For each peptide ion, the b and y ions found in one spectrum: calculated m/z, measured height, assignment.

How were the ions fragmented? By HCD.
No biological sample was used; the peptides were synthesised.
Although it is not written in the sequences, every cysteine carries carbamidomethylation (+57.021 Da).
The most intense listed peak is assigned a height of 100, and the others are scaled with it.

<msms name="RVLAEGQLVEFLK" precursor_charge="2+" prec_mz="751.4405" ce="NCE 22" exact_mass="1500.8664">
<mz_values>147.113 260.197 407.265 434.256 483.790 536.308 548.311 569.341 621.846 635.376 678.388 754.421 867.505 933.540 966.573 1095.616 1242.684 1355.768</mz_values>
<intensity_values>78 46 72 13 28 36 92 26 62 12 26 13 32 26 55 100 66 69</intensity_values>
<assignment>"y1" "y2" "y3" "b8²⁺" "b9²⁺" "y4" "b10²⁺" "b5" "b11²⁺" "y5" "b12²⁺" "b7" "b8" "y8" "b9" "b10" "b11" "b12"</assignment>
</msms>

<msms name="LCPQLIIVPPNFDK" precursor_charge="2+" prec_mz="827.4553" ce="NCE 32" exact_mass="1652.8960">
<mz_values>147.113 262.140 274.122 409.208 499.233 523.251 612.317 620.304 690.898 717.357 725.401 816.425 929.509 1042.593 1155.677 1380.789</mz_values>
<intensity_values>2 1 9 1 5 2 6 7 3 100 4 15 11 11 8 5</intensity_values>
<assignment>"y1" "y2" "b2" "y3" "b4" "y4" "b5" "y5" "y12²⁺" "y6" "b6" "y7" "y8" "y9" "y10" "y12"</assignment>
</msms>

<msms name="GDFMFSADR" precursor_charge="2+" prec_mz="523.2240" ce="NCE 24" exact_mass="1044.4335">
<mz_values>173.056 175.119 290.146 320.124 361.183 363.666 437.200 448.215 451.165 595.283 598.233 726.324 873.392</mz_values>
<intensity_values>4 4 3 43 8 3 12 44 7 100 5 35 6</intensity_values>
<assignment>"b2" "y1" "y2" "b3" "y3" "y6²⁺" "y7²⁺" "y4" "b4" "y5" "b5" "y6" "y7"</assignment>
</msms>

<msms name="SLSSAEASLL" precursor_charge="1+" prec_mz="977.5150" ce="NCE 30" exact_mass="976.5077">
<mz_values>201.123 245.186 288.155 332.218 446.225 532.298 575.267 646.304 733.336 846.420</mz_values>
<intensity_values>100 21 57 9 24 12 93 67 33 14</intensity_values>
<assignment>"b2" "y2" "b3" "y3" "b5" "y5" "b6" "b7" "b8" "b9"</assignment>
</msms>

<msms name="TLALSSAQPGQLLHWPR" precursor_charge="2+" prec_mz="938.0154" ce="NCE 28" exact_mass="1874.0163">
<mz_values>215.139 272.172 286.176 399.260 458.251 486.292 552.309 595.310 644.361 695.373 708.394 738.889 772.420 795.431 821.478 830.950 1006.558 1103.611 1231.669 1302.707 1389.739 1417.780 1476.771 1603.859</mz_values>
<intensity_values>9 28 31 6 22 6 3 16 6 6 6 9 12 12 6 16 3 100 22 12 12 6 16 6</intensity_values>
<assignment>"b2" "y2" "b3" "b4" "y3" "b5" "y9²⁺" "y4" "b7" "y12²⁺" "y5" "y13²⁺" "b8" "y14²⁺" "y6" "y15²⁺" "y8" "y9" "y10" "y11" "y12" "b14" "y13" "b15"</assignment>
</msms>

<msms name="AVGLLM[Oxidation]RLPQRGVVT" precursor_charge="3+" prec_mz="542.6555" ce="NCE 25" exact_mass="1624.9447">
<mz_values>120.066 171.113 219.134 228.134 341.218 379.223 513.314 586.832 643.374 699.916 704.416 728.427 753.951 756.436 757.439 777.961</mz_values>
<intensity_values>6 14 1 4 2 1 1 6 19 4 7 100 13 5 2 2</intensity_values>
<assignment>"y1" "b2" "y2" "b3" "b4" "b7²⁺" "y9²⁺" "y10²⁺" "y11²⁺" "y12²⁺" "b13²⁺" "y13²⁺" "b14²⁺" "y7" "b7" "y14²⁺"</assignment>
</msms>

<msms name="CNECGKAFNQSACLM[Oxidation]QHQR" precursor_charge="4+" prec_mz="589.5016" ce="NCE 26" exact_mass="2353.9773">
<mz_values>175.119 275.081 303.178 404.123 440.236 494.726 530.245 536.245 541.213 568.295 573.761 597.951 637.790 651.294 694.309 694.812 715.330 732.323 768.346 803.864 967.376 988.445</mz_values>
<intensity_values>3 27 9 22 6 12 30 3 3 23 100 33 23 61 52 22 17 27 14 11 5 3</intensity_values>
<assignment>"y1" "b2" "y2" "b3" "y3" "y7²⁺" "y8²⁺" "y13³⁺" "b9²⁺" "y4" "y9²⁺" "y15³⁺" "y10²⁺" "y16³⁺" "y17³⁺" "y11²⁺" "y5" "y18³⁺" "y12²⁺" "y13²⁺" "b8" "y7"</assignment>
</msms>